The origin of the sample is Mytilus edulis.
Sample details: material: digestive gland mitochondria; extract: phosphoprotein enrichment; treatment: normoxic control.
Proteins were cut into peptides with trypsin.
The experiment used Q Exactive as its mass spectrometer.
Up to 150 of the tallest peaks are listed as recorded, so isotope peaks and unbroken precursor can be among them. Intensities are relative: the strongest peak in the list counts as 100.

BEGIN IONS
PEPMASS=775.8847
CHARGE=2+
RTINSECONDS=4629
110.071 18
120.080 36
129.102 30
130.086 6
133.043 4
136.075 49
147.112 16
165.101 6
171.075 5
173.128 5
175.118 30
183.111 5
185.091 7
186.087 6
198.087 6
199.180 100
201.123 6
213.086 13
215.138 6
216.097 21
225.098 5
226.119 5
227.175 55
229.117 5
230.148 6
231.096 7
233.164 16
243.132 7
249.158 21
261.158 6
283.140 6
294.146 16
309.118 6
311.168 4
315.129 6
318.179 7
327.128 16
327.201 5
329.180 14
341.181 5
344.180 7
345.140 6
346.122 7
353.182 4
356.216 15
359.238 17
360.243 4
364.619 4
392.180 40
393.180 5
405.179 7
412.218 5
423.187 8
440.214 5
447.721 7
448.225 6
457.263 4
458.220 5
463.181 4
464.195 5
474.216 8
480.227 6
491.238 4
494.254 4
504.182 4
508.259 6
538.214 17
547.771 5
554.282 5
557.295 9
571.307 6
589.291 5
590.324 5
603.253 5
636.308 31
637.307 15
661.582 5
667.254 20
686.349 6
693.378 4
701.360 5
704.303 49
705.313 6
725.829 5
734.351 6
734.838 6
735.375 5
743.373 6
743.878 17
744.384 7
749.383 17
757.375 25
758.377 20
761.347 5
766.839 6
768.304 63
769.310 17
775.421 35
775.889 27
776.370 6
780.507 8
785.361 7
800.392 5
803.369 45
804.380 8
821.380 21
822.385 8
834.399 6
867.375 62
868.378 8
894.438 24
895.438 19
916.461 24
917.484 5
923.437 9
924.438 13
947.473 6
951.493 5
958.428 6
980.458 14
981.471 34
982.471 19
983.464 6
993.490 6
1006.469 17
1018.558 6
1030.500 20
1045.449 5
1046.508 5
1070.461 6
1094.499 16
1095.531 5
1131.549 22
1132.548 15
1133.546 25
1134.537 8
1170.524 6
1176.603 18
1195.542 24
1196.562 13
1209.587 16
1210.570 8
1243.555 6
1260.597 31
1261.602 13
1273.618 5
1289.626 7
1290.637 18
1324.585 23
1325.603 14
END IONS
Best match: LLETNLVTEDEM[Oxidation]K
Estimated probability: 99%
Modifications: oxidation on M12
Calculated mass: 1549.7545 Da
Bonds covered: 11 of 12
Source protein: Pyruvate dehydrogenase E1 component subunit alpha (MEDL_43508, A0A8S3THU1)
Location: 318-330
Order not shown by the fragments: none
Ions assigned: a2 (199.180) | y6 (768.304) | y7 (867.375) | b2 (227.175) | y6-CH4SO (704.303) | y7-CH4SO (803.369) | y1-H2O (129.102) | y8-CH4SO (916.461) | y10 (1195.542) | y11 (1324.585) | y10-CH4SO (1131.549) | y9-CH4SO (1030.500) | y5 (667.254) | y6+i (769.310) | precursor-CH4SO²⁺ (743.878) | y4 (538.214) | int ETN-H2O (327.128) | y9 (1094.499) | y1 (147.112) | y2 (294.146) | b3 (356.216) | y10-CH4SO+i (1132.548) | y8 (980.458) | int TNL (329.180) | y7-CH4SO+i (804.380) | y3 (423.187) | y7+i (868.378) | y4-CH4SO (474.216) | y3-H2O (405.179) | int TED (346.122) | precursor-CH4SO²⁺+i (744.384) | int LET (344.180) | y2-CH4SO (230.148) | int ETN (345.140) | y6-CH4SO+i (705.313) | y1-NH3 (130.086) | b5 (571.307) | b5-NH3 (554.282) | int NLV (327.201) | int LETN (458.220) | b4 (457.263) | int TNL-H2O (311.168)